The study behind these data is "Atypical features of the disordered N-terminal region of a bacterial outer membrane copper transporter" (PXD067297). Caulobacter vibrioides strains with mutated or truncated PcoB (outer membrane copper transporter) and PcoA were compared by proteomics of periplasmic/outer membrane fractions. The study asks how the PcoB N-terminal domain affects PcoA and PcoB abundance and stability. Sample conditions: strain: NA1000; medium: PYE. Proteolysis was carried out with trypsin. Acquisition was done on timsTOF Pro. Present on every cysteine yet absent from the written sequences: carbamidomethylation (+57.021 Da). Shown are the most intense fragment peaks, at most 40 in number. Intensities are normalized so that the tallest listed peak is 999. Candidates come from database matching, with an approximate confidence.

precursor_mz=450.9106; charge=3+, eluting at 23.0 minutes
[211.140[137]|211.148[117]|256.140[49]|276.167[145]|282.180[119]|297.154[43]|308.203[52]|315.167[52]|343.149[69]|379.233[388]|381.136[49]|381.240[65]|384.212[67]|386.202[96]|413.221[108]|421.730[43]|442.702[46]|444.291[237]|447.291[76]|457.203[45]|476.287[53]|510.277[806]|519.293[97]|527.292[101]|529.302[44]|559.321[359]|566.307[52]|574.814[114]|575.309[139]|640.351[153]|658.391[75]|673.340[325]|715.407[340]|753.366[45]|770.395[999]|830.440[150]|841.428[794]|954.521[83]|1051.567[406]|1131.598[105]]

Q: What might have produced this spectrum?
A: TTPPLAPYPHTR
Match confidence: 99%
Close rivals: none

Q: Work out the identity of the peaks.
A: 276.167 -> y2+, 413.221 -> y3+, 510.277 -> y4+, 673.340 -> y5+, 770.395 -> y6+, 841.428 -> y7+, 954.521 -> y8+, 1051.567 -> y9+, 574.814 -> y10++, 753.366 -> y6-NH3+, 1131.598 -> y10-NH3+, 566.307 -> y10-NH3++, 282.180 -> int(PLA), 379.233 -> int(PPLA), 476.287 -> int(PPLAP)
Likely also present: ADGVDIGVR, 2+, precursor 451.24. Ions: 444.291 -> y4+, 559.321 -> y5+, 658.391 -> y6+, 715.407 -> y7+, 830.440 -> y8+